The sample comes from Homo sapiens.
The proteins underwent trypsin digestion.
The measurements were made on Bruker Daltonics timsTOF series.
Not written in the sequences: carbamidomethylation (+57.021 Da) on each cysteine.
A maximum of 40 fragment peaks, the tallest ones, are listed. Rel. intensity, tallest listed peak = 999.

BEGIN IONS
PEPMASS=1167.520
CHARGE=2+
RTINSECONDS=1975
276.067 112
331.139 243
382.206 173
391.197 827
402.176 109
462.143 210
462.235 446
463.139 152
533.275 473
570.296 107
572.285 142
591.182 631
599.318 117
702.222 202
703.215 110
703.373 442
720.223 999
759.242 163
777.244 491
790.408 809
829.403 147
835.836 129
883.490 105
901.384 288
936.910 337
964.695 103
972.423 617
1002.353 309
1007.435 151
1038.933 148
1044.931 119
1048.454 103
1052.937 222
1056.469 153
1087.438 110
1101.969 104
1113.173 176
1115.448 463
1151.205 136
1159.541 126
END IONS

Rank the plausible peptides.
DCWEEGPQLDNSISGLAACVL, probability 99%

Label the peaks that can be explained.
276.067,b2
331.139,internal-ACV
391.197,y3
402.176,internal-AACV
462.143,b3
462.235,y4
533.275,y5
591.182,b4
702.222,b5-18
703.373,y7
720.223,b5
759.242,b6-18
777.244,b6
790.408,y8
1002.353,b8
1087.438,a9
1115.448,b9